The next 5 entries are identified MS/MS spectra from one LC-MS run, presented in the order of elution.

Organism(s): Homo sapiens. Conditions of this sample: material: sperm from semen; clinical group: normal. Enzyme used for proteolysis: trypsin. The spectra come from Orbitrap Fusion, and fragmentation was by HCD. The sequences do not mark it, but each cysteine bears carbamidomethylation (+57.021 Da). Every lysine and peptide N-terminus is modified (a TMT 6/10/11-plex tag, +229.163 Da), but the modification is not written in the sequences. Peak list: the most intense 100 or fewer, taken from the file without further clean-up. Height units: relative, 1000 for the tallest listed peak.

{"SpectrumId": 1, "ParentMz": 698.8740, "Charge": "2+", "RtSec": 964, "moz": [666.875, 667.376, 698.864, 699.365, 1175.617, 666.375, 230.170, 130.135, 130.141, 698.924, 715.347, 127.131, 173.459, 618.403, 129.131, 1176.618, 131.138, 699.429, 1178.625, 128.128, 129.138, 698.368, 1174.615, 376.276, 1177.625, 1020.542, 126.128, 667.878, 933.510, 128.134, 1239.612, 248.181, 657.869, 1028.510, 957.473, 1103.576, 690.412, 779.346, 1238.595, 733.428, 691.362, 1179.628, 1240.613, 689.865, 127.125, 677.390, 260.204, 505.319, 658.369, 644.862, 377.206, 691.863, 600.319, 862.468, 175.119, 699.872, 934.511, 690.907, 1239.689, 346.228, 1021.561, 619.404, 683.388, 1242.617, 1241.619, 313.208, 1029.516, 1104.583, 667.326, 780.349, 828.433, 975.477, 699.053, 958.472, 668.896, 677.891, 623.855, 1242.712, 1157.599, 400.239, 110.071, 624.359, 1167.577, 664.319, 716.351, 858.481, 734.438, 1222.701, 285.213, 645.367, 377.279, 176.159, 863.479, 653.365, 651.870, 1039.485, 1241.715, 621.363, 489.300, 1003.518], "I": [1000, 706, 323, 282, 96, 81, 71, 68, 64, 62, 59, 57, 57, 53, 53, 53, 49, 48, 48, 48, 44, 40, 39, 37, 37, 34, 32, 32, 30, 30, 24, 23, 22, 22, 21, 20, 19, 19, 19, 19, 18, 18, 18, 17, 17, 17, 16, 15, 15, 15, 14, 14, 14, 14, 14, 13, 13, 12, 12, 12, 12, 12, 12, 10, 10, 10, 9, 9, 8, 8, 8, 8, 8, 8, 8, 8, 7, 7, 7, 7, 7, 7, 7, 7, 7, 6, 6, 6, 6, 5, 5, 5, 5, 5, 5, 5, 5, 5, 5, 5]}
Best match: M[+15.9949]SAEDIEK 90%
Identified fragments:
  376.276 y1+
  505.319 y2+
  618.403 y3+
  733.428 y4+
  862.468 y5+
  933.510 y6+
  1020.542 y7+
  377.206 b1+
  664.319 b4+
  779.346 b5+
  1003.518 y7-NH3+
  400.239 b2-CH4SO+
  600.319 b4-CH4SO+
  715.347 b5-CH4SO+
  828.433 b6-CH4SO+
  957.473 b7-CH4SO+
  666.875 precursor-CH4SO++
  689.865 precursor-H2O++
  230.170 cleaved tag
  126.128 reporter
  127.125 reporter
  127.131 reporter
  128.128 reporter
  128.134 reporter
  129.131 reporter
  129.138 reporter
  130.135 reporter
  130.141 reporter
  131.138 reporter
  377.279 y1+ M+1
  619.404 y3+ M+1
  667.376 precursor-CH4SO++ M+1
  667.878 precursor-CH4SO++ M+2
  716.351 b5-CH4SO+ M+1
  734.438 y4+ M+1
  780.349 b5+ M+1
  863.479 y5+ M+1
  934.511 y6+ M+1
  958.472 b7-CH4SO+ M+1

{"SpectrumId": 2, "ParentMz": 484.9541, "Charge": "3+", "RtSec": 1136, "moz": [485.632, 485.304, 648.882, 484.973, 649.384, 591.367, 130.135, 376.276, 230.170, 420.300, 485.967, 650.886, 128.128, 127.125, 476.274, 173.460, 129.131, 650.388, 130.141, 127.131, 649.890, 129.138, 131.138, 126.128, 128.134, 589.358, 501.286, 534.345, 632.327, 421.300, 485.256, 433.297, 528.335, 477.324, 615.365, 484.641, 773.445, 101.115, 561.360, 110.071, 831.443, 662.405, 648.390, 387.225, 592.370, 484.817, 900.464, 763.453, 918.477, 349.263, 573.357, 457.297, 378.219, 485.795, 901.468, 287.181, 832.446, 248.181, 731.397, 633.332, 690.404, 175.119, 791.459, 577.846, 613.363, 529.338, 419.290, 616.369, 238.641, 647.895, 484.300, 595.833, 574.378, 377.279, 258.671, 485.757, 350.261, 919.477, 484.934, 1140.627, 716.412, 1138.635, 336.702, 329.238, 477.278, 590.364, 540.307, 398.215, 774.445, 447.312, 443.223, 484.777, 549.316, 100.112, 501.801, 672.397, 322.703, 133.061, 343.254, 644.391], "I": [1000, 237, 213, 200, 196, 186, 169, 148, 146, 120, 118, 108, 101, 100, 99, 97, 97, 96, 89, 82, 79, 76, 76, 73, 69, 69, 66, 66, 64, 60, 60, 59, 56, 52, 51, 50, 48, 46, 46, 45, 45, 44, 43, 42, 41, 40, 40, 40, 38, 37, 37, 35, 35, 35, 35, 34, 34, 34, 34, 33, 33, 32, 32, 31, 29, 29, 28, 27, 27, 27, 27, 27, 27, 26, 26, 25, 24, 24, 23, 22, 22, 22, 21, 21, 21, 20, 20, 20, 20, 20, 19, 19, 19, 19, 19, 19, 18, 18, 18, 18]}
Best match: VM[+15.9949]LTTAGGTK 99%
Protein's organism: Homo sapiens
Identified fragments:
  376.276 y1+
  477.324 y2+
  534.345 y3+
  591.367 y4+
  662.405 y5+
  763.453 y6+
  329.238 b1+
  476.274 b2+
  589.358 b3+
  690.404 b4+
  791.459 b5+
  258.671 y3-H2O++
  573.357 y4-H2O+
  287.181 y4-H2O++
  644.391 y5-H2O+
  322.703 y5-H2O++
  672.397 b4-H2O+
  773.445 b5-H2O+
  561.360 a3+
  387.225 int(LTTA)
  230.170 cleaved tag
  126.128 reporter
  127.125 reporter
  127.131 reporter
  128.128 reporter
  128.134 reporter
  129.131 reporter
  129.138 reporter
  130.135 reporter
  130.141 reporter
  131.138 reporter
  377.279 y1+ M+1
  477.278 b2+ M+1
  590.364 b3+ M+1
  592.370 y4+ M+1
  774.445 b5-H2O+ M+1

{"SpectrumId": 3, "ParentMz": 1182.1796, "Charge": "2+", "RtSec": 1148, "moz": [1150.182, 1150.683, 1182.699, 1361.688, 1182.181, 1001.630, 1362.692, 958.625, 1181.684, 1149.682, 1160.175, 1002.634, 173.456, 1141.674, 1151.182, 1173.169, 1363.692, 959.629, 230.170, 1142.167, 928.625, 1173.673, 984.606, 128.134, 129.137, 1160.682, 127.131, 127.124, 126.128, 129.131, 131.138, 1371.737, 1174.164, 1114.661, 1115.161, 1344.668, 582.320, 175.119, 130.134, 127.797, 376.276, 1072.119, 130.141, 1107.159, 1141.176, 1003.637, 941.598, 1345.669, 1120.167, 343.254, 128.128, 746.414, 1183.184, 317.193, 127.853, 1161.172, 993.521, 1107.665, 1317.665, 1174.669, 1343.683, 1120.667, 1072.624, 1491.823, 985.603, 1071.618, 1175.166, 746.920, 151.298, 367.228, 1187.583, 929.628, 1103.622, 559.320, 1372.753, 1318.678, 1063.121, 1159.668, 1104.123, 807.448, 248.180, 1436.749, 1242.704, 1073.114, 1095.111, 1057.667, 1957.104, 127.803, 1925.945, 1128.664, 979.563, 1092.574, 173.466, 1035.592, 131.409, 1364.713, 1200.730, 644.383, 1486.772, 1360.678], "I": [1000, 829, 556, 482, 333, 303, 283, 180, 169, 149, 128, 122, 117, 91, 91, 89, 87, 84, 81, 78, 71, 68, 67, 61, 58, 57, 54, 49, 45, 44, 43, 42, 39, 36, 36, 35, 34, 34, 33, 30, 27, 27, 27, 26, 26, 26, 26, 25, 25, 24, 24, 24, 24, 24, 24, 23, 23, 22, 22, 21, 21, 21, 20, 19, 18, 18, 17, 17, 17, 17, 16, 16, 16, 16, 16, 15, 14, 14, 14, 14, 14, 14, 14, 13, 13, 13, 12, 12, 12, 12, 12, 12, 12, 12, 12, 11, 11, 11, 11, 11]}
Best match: ILKDEM[+15.9949]NKEIEAAR 90%
Protein's organism: Homo sapiens
Identified fragments:
  175.119 y1+
  317.193 y3+
  559.320 y5+
  1159.668 y8+
  343.254 b1+
  928.625 b4+
  1057.667 b5+
  1242.704 y9-CH4SO+
  1371.737 y10-CH4SO+
  1486.772 y11-CH4SO+
  1957.104 y13-CH4SO+
  1150.182 precursor-CH4SO++
  1173.169 precursor-H2O++
  1182.181 precursor++
  230.170 cleaved tag
  126.128 reporter
  127.124 reporter
  127.131 reporter
  128.128 reporter
  128.134 reporter
  129.131 reporter
  129.137 reporter
  130.134 reporter
  130.141 reporter
  131.138 reporter
  929.628 b4+ M+1
  1150.683 precursor-CH4SO++ M+1
  1151.182 precursor-CH4SO++ M+2
  1173.673 precursor-H2O++ M+1
  1372.753 y10-CH4SO+ M+1

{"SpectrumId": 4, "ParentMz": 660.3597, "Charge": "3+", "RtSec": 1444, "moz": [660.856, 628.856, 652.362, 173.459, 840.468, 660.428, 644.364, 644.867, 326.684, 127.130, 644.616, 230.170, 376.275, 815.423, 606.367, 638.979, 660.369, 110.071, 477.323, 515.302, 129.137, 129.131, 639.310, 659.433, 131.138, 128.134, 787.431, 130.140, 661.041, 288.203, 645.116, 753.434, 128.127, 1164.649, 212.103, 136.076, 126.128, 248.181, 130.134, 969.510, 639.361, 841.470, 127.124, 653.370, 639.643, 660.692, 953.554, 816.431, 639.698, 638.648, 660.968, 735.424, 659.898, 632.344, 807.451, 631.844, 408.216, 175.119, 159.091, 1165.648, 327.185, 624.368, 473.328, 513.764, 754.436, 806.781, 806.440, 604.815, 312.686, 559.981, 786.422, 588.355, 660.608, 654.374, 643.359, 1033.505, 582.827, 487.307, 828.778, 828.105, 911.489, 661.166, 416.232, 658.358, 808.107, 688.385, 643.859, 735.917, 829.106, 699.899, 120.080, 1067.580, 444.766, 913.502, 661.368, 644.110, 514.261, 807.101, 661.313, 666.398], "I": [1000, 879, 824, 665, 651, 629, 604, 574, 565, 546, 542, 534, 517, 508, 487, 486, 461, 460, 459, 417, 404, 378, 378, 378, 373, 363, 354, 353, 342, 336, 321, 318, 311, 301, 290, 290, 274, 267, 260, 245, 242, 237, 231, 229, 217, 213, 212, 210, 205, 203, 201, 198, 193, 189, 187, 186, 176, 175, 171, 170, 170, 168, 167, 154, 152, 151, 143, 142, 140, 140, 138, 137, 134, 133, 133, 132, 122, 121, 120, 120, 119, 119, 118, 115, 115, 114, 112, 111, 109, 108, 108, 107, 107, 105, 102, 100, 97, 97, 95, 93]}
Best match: GEVHYPNLSFETK 99%
Protein's organism: Homo sapiens
Identified fragments:
  376.275 y1+
  477.323 y2+
  606.367 y3+
  753.434 y4+
  840.468 y5+
  953.554 y6+
  1164.649 y8+
  582.827 y8++
  416.232 b2+
  515.302 b3+
  652.362 b4+
  326.684 b4++
  815.423 b5+
  408.216 b5++
  513.764 b7++
  588.355 y3-H2O+
  735.424 y4-H2O+
  604.815 b9-H2O++
  487.307 a3+
  624.368 a4+
  787.431 a5+
  110.071 imm H
  120.080 imm F
  136.076 imm Y
  230.170 cleaved tag
  126.128 reporter
  127.124 reporter
  127.130 reporter
  128.127 reporter
  128.134 reporter
  129.131 reporter
  129.137 reporter
  130.134 reporter
  130.140 reporter
  131.138 reporter
  327.185 b4++ M+1
  514.261 b7++ M+1
  653.370 b4+ M+1
  654.374 b4+ M+2
  754.436 y4+ M+1
  816.431 b5+ M+1
  841.470 y5+ M+1
  1165.648 y8+ M+1

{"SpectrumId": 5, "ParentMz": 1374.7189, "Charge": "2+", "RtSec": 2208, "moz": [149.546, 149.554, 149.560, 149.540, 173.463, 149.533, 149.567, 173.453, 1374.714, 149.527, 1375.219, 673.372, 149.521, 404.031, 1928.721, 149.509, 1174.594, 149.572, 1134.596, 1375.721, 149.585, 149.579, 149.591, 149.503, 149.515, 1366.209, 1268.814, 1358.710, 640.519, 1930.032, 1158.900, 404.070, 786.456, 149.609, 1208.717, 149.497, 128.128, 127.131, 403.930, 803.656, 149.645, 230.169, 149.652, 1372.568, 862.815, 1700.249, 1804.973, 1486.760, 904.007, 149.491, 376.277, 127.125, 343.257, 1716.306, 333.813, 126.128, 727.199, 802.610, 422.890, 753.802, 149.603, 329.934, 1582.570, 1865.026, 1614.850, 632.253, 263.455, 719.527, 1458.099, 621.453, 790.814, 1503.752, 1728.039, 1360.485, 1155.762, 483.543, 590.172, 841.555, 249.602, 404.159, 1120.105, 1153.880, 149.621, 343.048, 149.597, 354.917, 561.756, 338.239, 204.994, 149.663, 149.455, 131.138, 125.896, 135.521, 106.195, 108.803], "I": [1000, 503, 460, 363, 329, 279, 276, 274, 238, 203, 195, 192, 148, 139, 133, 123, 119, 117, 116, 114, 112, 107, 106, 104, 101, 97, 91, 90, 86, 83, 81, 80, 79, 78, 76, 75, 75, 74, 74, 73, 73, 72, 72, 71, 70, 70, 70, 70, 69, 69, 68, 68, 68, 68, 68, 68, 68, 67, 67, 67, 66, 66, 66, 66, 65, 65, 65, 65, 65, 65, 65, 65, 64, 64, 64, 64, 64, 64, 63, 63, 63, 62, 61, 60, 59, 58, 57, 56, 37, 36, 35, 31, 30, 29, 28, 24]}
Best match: LSQDILCDALQQWACNNIK 90%
Protein's organism: Homo sapiens
Identified fragments:
  376.277 y1+
  1134.596 y7+
  343.257 b1+
  673.372 b4+
  786.456 b5+
  1174.594 b8+
  1358.710 b10+
  1486.760 b11+
  1614.850 b12+
  1366.209 precursor-NH3++
  1374.714 precursor++
  230.169 cleaved tag
  126.128 reporter
  127.125 reporter
  127.131 reporter
  128.128 reporter
  131.138 reporter
  1375.219 precursor++ M+1
  1375.721 precursor++ M+2